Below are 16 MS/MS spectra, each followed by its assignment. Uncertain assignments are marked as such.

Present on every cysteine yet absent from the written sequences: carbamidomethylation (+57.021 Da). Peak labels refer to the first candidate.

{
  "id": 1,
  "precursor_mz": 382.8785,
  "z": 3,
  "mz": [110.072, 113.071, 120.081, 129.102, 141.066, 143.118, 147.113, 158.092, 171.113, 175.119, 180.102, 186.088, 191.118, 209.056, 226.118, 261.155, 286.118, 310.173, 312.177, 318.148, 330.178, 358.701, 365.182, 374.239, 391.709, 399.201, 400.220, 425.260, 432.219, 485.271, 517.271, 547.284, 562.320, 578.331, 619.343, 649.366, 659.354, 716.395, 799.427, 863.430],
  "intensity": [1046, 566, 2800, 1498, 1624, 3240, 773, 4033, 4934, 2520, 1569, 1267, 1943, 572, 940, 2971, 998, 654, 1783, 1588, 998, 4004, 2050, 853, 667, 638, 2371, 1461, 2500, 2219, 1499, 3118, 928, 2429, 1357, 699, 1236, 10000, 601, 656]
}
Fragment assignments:
y1 +R 175.119
y2 +H 312.177
y3 +I 425.260
y4 +H 562.320
y5 +G 619.343
y5++ 310.173
y6 +P 716.395
y6++ 358.701
y7 +M[Oxidation] 863.430
y7++ 432.219
y9++ +GI 517.271
b2 +IG 171.113
y1-NH3 158.092
y7-CH4SO 799.427
y7-CH4SO++ 400.220
y9-CH4SO++ 485.271
a2 143.118
internal-GIM[Oxidation] 318.148
imm. H 110.072
Call: IGIM[Oxidation]PGHIHR (99%)
Mass error: +0.8 ppm | Share of listed intensity explained: 61% | Protein's organism: Burkholderia thailandensis | Order not fixed by the main ion series: none

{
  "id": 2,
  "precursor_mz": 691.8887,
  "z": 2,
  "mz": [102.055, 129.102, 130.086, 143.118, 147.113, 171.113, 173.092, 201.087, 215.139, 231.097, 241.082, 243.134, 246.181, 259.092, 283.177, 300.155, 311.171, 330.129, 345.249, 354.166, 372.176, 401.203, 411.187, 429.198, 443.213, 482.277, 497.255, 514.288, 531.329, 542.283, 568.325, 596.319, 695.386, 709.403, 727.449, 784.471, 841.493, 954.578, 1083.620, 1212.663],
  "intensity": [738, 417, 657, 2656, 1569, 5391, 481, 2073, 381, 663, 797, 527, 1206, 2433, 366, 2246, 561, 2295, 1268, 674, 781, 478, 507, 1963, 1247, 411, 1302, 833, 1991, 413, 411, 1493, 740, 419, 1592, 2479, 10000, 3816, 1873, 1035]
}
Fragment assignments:
y1 +K 147.113
y2 +V 246.181
y3 +V 345.249
y4 +W 531.329
y6 +PV 727.449
y7 +G 784.471
y8 +G 841.493
y9 +L 954.578
y10 +E 1083.620
y11 +E 1212.663
b2 +VA 171.113
b3 +E 300.155
b4 +E 429.198
b5 +L 542.283
y1-H2O 129.102
y1-NH3 130.086
b4-H2O 411.187
a2 143.118
a4 401.203
a5 514.288
internal-AE-CO 173.092
internal-AE 201.087
internal-EL-CO 215.139
internal-EE-CO 231.097
internal-EE-H2O 241.082
internal-EL 243.134
internal-EE 259.092
internal-GGPV 311.171
internal-AEE 330.129
internal-EEL-H2O 354.166
internal-EEL 372.176
internal-AEEL 443.213
internal-PVWV 482.277
imm. E 102.055
Call: VAEELGGPVWVVK (99%)
Mass error: +1.7 ppm | Share of listed intensity explained: 92% | Protein's organism: Burkholderia thailandensis | Order not fixed by the main ion series: V1-A2, P8-V9

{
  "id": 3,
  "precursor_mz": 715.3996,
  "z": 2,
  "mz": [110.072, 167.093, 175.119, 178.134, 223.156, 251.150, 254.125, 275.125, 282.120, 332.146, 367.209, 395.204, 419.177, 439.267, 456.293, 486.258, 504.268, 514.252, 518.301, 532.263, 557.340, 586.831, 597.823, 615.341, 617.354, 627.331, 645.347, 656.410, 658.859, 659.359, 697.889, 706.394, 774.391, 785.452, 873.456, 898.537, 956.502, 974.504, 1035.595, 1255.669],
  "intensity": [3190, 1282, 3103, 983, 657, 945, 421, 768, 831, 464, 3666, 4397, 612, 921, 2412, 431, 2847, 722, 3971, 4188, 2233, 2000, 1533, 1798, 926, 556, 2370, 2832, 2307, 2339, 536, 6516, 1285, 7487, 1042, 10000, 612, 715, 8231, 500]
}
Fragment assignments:
y1 +R 175.119
y4 +PAI 456.293
y5 +T 557.340
y6 +V 656.410
y7 +E 785.452
y8 +L 898.537
y9 +H 1035.595
y9++ 518.301
y10++ +H 586.831
y11++ +G 615.341
y12++ +S 658.859
b4 395.204
b5 +H 532.263
b6 +L 645.347
b7 +E 774.391
b8 +V 873.456
b9 +T 974.504
b12 +PAI 1255.669
y4-NH3 439.267
b5-H2O 514.252
b6-H2O 627.331
b9-H2O 956.502
a4 367.209
a5 504.268
a6 617.354
p-H2O++ 706.394
internal-HL-CO 223.156
internal-HL 251.150
internal-HH 275.125
internal-SGH 282.120
internal-GHH 332.146
internal-SGHH 419.177
imm. H 110.072
y12++ isotope 659.359
Call: ISGHHLEVTPAIR (99%)
Mass error: +0.6 ppm | Share of listed intensity explained: 94% | Protein's organism: Burkholderia thailandensis | Order not fixed by the main ion series: P10-I12

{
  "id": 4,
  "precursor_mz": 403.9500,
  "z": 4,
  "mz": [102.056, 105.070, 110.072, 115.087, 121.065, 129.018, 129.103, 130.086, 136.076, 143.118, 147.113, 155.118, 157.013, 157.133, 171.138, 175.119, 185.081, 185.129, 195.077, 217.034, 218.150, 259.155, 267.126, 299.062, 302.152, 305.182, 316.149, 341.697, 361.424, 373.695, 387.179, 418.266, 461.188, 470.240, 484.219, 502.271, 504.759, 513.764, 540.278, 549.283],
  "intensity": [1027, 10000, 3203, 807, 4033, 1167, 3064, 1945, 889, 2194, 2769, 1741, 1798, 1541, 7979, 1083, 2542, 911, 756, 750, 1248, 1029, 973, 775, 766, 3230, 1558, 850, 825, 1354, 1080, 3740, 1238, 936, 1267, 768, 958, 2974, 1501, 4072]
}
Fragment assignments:
y1 +K 147.113
y4 +HGE 470.240
y14++++ 361.424
b6++ 316.149
y1-H2O 129.103
y1-NH3 130.086
a2 143.118
imm. E 102.056
imm. H 110.072
Call: AVHEGHVAAEAAHGEK (60%)

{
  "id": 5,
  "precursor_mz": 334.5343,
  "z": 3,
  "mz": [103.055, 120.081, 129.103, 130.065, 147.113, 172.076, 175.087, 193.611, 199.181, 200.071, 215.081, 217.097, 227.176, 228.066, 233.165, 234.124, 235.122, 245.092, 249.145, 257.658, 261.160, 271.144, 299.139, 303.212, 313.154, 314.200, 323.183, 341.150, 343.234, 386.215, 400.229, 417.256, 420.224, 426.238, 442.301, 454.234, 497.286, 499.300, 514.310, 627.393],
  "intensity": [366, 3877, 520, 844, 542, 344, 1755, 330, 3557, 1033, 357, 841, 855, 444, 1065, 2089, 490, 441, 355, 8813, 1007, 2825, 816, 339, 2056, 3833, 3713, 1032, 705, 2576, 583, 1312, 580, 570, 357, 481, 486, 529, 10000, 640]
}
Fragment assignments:
y1 +K 147.113
y2 +R 303.212
y3 +N 417.256
y4 +P 514.310
y4++ 257.658
y5 +I 627.393
y5++ 314.200
y1-H2O 129.103
y3-NH3 400.229
y4-NH3 497.286
y4-NH3++ 249.145
b2-NH3 245.092
a2 234.124
internal-LI-CO 199.181
internal-LI 227.176
internal-FL-CO 233.165
internal-FL 261.160
imm. F 120.081
Call: NFLIPNRK (99%)
Mass error: -0.7 ppm | Share of listed intensity explained: 64% | Protein's organism: Burkholderia thailandensis | Order not fixed by the main ion series: N1-L3

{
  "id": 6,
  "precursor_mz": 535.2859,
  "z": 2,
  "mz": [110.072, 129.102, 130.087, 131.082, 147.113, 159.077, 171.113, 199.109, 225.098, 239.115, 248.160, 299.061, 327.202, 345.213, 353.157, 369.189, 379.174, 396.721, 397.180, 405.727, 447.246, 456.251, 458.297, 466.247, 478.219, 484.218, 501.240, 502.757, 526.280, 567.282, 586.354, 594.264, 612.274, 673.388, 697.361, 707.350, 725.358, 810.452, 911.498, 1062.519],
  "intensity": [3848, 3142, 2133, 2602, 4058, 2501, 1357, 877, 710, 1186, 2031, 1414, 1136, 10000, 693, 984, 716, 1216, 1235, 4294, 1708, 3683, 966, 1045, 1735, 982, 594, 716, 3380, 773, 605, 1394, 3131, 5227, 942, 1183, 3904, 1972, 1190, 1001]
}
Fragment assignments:
y1 +K 147.113
y2 +T 248.160
y3 +P 345.213
y4 +I 458.297
y5 +Q 586.354
y6 +S 673.388
y7 +H 810.452
y7++ 405.727
y8 +T 911.498
y8++ 456.251
b2 +SA 159.077
b4 +TH 397.180
b5 +S 484.218
b6 +Q 612.274
b7 +I 725.358
y1-H2O 129.102
y1-NH3 130.087
y3-H2O 327.202
y7-H2O++ 396.721
y8-H2O++ 447.246
b4-H2O 379.174
b6-H2O 594.264
b7-H2O 707.350
a2 131.082
a4 369.189
a7 697.361
p-H2O++ 526.280
internal-PT-CO 171.113
internal-PT 199.109
internal-HS 225.098
internal-TH 239.115
internal-HSQ 353.157
imm. H 110.072
Call: SATHSQIPTK (99%)
Mass error: +0.8 ppm | Share of listed intensity explained: 91% | Protein's organism: Burkholderia thailandensis | Order not fixed by the main ion series: S1-A2

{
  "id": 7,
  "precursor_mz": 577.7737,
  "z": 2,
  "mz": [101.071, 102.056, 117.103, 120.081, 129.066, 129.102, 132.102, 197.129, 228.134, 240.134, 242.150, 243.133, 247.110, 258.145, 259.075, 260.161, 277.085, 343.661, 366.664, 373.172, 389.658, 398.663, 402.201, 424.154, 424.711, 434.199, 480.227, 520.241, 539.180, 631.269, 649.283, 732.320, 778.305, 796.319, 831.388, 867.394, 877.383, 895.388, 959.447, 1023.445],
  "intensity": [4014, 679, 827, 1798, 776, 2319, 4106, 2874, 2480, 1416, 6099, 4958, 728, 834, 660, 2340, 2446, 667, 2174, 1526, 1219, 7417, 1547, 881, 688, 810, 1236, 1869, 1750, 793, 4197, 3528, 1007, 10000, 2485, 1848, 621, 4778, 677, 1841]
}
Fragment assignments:
y1 +I 132.102
y2 +Q 260.161
b2 +KE 258.145
b3 +D 373.172
b4 +F 520.241
b5 +E 649.283
b6 +M[Oxidation] 796.319
b6++ 398.663
b7 +V 895.388
b8 +Q 1023.445
y2-H2O 242.150
y2-NH3 243.133
b2-H2O 240.134
b5-H2O 631.269
b6-CH4SO 732.320
b6-H2O 778.305
b6-H2O++ 389.658
b7-CH4SO 831.388
b7-H2O 877.383
b8-CH4SO 959.447
a7 867.394
internal-VQ 228.134
internal-M[Oxidation]V 247.110
internal-EM[Oxidation]-H2O 259.075
internal-EM[Oxidation] 277.085
internal-FEM[Oxidation] 424.154
internal-DFEM[Oxidation] 539.180
imm. Q 101.071
imm. E 102.056
imm. F 120.081
Call: KEDFEM[Oxidation]VQI (99%)
Mass error: +0.3 ppm | Share of listed intensity explained: 85% | Protein's organism: Burkholderia thailandensis | Order not fixed by the main ion series: K1-E2

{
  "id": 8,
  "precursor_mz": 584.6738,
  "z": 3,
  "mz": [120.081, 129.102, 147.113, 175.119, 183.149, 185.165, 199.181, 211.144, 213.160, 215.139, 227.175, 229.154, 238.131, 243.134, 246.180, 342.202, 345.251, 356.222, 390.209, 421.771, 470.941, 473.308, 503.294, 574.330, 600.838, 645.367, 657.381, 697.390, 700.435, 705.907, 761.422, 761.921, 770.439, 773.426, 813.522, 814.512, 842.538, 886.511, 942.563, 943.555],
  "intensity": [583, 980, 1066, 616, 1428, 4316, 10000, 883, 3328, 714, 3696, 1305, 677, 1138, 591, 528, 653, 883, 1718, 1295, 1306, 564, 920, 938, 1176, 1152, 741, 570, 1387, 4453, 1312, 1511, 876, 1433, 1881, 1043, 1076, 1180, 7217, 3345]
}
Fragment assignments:
y1 +R 175.119
y4 +GAS 390.209
y5 +L 503.294
y6 +A 574.330
y7 +A 645.367
y8 +Q 773.426
y9 +L 886.511
y12++ +ADK 600.838
y13++ +L 657.381
y14++ +P 705.907
y14+++ 470.941
b2 +VL 213.160
b3 +E 342.202
y14-NH3++ 697.390
y15-H2O++ 761.422
y15-NH3++ 761.921
a2 185.165
Call: VLEPLADKLQAALGASR (99%)
Mass error: +3.1 ppm | Share of listed intensity explained: 39% | Protein's organism: Burkholderia thailandensis | Order not fixed by the main ion series: V1-L2, A6-K8, G14-S16

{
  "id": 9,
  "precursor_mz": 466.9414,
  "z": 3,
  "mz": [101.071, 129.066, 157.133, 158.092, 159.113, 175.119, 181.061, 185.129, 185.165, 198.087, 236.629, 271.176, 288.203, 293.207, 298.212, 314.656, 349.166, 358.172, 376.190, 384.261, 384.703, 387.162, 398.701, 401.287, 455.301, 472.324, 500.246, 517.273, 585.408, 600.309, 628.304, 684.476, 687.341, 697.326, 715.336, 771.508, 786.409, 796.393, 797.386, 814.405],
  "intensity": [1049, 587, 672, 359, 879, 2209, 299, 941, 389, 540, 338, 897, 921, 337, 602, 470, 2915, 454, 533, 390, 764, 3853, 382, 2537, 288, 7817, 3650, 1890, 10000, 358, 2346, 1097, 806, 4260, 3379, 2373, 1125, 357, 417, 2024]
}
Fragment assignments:
y1 +R 175.119
y2 +L 288.203
y3 +L 401.287
y4 +A 472.324
y5 +I 585.408
y5++ 293.207
y6 +V 684.476
y7 +S 771.508
b3 +RDD 387.162
b4 +L 500.246
b5 +Q 628.304
b5++ 314.656
b6 +S 715.336
b6++ 358.172
b7 +V 814.405
y1-NH3 158.092
y2-NH3 271.176
y3-NH3 384.261
y4-NH3 455.301
b6-H2O 697.326
b6-H2O++ 349.166
b7-H2O 796.393
b7-NH3 797.386
b7-H2O++ 398.701
a5 600.309
a6 687.341
a7 786.409
internal-IA-CO 157.133
internal-IA 185.129
internal-IAL 298.212
imm. Q 101.071
Call: RDDLQSVIALLR (99%)
Mass error: +2.4 ppm | Share of listed intensity explained: 91% | Protein's organism: Burkholderia thailandensis | Order not fixed by the main ion series: R1-D3

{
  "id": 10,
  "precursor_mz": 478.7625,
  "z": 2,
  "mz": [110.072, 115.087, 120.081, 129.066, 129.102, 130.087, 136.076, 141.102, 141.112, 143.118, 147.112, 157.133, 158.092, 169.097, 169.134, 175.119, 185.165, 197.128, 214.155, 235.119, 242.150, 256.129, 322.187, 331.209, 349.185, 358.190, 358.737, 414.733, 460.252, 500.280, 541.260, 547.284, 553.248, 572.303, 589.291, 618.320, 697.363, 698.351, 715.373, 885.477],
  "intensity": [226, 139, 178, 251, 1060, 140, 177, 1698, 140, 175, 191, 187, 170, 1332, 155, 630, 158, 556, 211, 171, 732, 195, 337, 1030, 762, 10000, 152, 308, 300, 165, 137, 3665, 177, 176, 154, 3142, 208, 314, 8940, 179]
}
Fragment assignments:
y1 +R 175.119
y3 +GV 331.209
y4 +E 460.252
y5 +S 547.284
y6 +A 618.320
y7 +P 715.373
y7++ 358.190
y8++ +L 414.733
y9 +G 885.477
b2 +AG 129.066
b3 +L 242.150
y1-NH3 158.092
y7-H2O 697.363
y7-NH3 698.351
y7-H2O++ 349.185
a3 214.155
internal-PA-CO 141.102
internal-PA 169.097
internal-PAS 256.129
internal-PASEGV 541.260
Call: AGLPASEGVR (99%)
Mass error: +1.8 ppm | Share of listed intensity explained: 88% | Protein's organism: Burkholderia thailandensis | Order not fixed by the main ion series: G8-V9

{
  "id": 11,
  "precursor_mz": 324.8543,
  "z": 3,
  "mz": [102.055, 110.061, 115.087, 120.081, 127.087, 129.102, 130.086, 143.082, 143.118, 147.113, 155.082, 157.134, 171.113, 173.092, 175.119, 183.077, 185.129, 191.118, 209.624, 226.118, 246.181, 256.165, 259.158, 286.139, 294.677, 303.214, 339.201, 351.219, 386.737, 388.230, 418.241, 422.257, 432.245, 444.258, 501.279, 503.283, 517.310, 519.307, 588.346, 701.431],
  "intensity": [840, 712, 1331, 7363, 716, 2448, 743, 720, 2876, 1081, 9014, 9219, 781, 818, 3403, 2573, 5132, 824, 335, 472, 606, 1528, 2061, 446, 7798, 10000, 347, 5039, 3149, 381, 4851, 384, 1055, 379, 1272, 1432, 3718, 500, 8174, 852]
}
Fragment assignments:
y1 +R 175.119
y2 +K 303.214
y3 +D 418.241
y3++ 209.624
y4 +V 517.310
y4++ 259.158
y5 +A 588.346
y5++ 294.677
y6 +L 701.431
y6++ 351.219
y7++ +A 386.737
y8++ +A 422.257
b2-H2O 183.077
a1 102.055
a2 173.092
internal-AA-CO 115.087
internal-AA 143.082
internal-AV-CO 143.118
internal-AL-CO 157.134
internal-AV 171.113
internal-AL 185.129
internal-AAL 256.165
internal-AVD 286.139
Call: EAALAVDKR (99%)
Mass error: +1.1 ppm | Share of listed intensity explained: 72% | Protein's organism: Burkholderia thailandensis | Order not fixed by the main ion series: none

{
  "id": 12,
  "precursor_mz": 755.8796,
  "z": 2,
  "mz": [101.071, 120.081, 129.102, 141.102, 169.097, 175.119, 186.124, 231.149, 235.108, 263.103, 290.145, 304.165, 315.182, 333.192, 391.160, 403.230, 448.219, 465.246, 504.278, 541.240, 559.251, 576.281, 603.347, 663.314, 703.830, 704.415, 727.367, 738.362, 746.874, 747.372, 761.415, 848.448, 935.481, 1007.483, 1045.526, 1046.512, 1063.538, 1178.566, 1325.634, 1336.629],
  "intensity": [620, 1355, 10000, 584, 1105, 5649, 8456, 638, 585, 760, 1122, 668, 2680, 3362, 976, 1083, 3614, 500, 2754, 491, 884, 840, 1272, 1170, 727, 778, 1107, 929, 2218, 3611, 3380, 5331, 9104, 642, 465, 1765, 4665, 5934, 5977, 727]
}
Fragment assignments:
y1 +R 175.119
y2 +D 290.145
y3 +L 403.230
y4 +T 504.278
y5 +V 603.347
y7 +GT 761.415
y8 +S 848.448
y9 +S 935.481
y10 +Q 1063.538
y11 +D 1178.566
y12 +F 1325.634
y13++ +K 727.367
b2 +GK 186.124
b3 +F 333.192
b4 +D 448.219
b5 +Q 576.281
b6 +S 663.314
b10 1007.483
b13 +TLD 1336.629
y10-H2O 1045.526
y10-NH3 1046.512
b2-NH3 169.097
b3-H2O 315.182
b5-NH3 559.251
p-H2O++ 746.874
p-NH3++ 747.372
internal-FD-CO 235.108
internal-FD 263.103
internal-FDQ 391.160
imm. Q 101.071
imm. F 120.081
Call: GKFDQSSGTVTLDR (99%)
Mass error: +1.5 ppm | Share of listed intensity explained: 84% | Protein's organism: Burkholderia thailandensis | Order not fixed by the main ion series: G8-T9

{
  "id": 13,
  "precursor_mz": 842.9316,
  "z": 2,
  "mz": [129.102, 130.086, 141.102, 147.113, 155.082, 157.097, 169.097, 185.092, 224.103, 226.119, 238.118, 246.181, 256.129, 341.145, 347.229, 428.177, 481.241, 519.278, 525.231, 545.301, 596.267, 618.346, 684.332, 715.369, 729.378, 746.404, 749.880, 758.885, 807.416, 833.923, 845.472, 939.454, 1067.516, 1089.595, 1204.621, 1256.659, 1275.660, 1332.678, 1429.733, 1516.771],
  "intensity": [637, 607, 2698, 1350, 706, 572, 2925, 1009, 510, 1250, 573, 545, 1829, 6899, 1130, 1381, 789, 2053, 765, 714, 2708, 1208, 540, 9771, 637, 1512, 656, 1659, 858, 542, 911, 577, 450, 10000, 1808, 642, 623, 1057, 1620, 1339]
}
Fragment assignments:
y1 +K 147.113
y2 +V 246.181
y3 +T 347.229
y5 +GD 519.278
y6 +V 618.346
y7 +Q 746.404
y8 +V 845.472
y10 +PF 1089.595
y10++ 545.301
y11 +D 1204.621
y12 +A 1275.660
y13 +G 1332.678
y14 +P 1429.733
y14++ 715.369
y15 +S 1516.771
y15++ 758.885
y16++ +P 807.416
b2 +AP 169.097
b3 +S 256.129
b6 +PGA 481.241
b7 +D 596.267
b10 +PFV 939.454
b11 +Q 1067.516
y1-H2O 129.102
y1-NH3 130.086
y7-NH3 729.378
y15-H2O++ 749.880
b3-H2O 238.118
a2 141.102
p-H2O++ 833.923
internal-PG 155.082
internal-VG 157.097
internal-PS 185.092
internal-PGA 226.119
internal-PGAD 341.145
internal-PSPGAD 525.231
Call: APSPGADPFVQVGDTVK (99%)
Mass error: +1.1 ppm | Share of listed intensity explained: 95% | Protein's organism: Burkholderia thailandensis | Order not fixed by the main ion series: P8-F9, G13-D14

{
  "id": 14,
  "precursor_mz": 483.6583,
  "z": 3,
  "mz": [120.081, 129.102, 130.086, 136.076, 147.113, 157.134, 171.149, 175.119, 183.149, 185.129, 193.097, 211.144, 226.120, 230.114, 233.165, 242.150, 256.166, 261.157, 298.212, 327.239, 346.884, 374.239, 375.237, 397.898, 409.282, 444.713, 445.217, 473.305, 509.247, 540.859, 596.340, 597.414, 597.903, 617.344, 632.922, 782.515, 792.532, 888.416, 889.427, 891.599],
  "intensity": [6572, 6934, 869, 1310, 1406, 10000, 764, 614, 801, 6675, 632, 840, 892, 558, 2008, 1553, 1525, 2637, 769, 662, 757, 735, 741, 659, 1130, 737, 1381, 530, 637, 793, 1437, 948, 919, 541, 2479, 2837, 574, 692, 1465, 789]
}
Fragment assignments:
y1 +K 147.113
y2 +N 261.157
y3 +I 374.239
y4 +V 473.305
y7 +PIV 782.515
y10++ +GLK 540.859
y12++ +AL 632.922
b2 +AL 185.129
b3 +A 256.166
y1-H2O 129.102
y1-NH3 130.086
a2 157.134
internal-PI-CO 183.149
internal-PI 211.144
internal-ALG 242.150
internal-LAL 298.212
internal-PIVV 409.282
Call: ALALGLKPIVVINK (99%)
Mass error: +2.8 ppm | Share of listed intensity explained: 62% | Protein's organism: Burkholderia thailandensis | Order not fixed by the main ion series: A1-L2, G5-K7, P8-V10

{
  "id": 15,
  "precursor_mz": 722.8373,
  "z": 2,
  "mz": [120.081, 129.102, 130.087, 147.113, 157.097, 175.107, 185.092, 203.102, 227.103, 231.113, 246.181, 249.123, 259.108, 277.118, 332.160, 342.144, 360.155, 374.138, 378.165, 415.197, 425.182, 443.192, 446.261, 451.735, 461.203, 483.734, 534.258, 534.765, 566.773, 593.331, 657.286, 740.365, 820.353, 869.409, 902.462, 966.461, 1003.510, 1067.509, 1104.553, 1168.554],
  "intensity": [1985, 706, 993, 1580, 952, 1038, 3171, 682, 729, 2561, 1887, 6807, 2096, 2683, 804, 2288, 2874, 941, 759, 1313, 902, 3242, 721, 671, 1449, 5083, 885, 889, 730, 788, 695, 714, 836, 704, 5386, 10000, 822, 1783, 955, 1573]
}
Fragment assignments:
y1 +K 147.113
y2 +V 246.181
y4 +AE 446.261
y5 +F 593.331
y6 +M[Oxidation] 740.365
y7 +E 869.409
y8 +P 966.461
y8++ 483.734
y9 +T 1067.509
y9++ 534.258
y10 +T 1168.554
b2 +EF 277.118
b3 +T 378.165
y1-H2O 129.102
y1-NH3 130.087
y8-CH4SO 902.462
y8-CH4SO++ 451.735
y9-CH4SO 1003.510
y10-CH4SO 1104.553
b2-H2O 259.108
b3-H2O 360.155
b4-H2O 461.203
a2 249.123
internal-TT-CO 175.107
internal-TT-H2O 185.092
internal-TT 203.102
internal-PE 227.103
internal-PEM[Oxidation] 374.138
imm. F 120.081
Call: EFTTPEM[Oxidation]FAEVK (99%)
Mass error: +0.6 ppm | Share of listed intensity explained: 80% | Protein's organism: Burkholderia thailandensis | Order not fixed by the main ion series: E1-F2, A9-E10

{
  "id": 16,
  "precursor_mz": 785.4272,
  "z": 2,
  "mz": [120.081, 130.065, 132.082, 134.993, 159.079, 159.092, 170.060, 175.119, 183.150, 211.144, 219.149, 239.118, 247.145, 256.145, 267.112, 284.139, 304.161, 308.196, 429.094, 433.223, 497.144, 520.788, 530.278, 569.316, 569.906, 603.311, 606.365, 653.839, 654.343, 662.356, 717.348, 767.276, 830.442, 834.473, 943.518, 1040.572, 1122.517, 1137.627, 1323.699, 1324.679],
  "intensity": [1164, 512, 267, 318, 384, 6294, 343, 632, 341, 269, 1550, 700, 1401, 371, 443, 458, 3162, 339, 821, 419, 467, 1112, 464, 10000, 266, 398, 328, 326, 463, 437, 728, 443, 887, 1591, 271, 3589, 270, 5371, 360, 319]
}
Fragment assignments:
y1 +R 175.119
y2 +E 304.161
y5 +ALD 603.311
y6 +N 717.348
y7 +I 830.442
y8 +L 943.518
y9 +P 1040.572
y9++ 520.788
y10 +P 1137.627
y10++ 569.316
y11 +W 1323.699
y11++ 662.356
b2 +FV 247.145
b3 +W 433.223
b4 +P 530.278
y11-NH3++ 653.839
a2 219.149
internal-PL-CO 183.150
internal-PL 211.144
internal-WP-CO 256.145
internal-WP 284.139
internal-PPL 308.196
internal-PPLINA 606.365
imm. F 120.081
imm. W 159.092
y11-NH3++ isotope 654.343
Call: FVWPPLINALDER (99%)
Mass error: +3.0 ppm | Share of listed intensity explained: 85% | Protein's organism: Burkholderia thailandensis | Order not fixed by the main ion series: F1-V2, A9-D11

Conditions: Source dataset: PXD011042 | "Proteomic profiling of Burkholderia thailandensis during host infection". Species listed for the study: Homo sapiens and Burkholderia thailandensis. Click reaction with biotin-alkyne and streptavidin enrichment; short SDS-PAGE lane cut into 10 bands, in-gel trypsin digestion; nanoLC C18 coupled to Q Exactive, data-dependent top-15, label-free spectral counting. The digestion used trypsin. What were the spectra measured on? Q Exactive.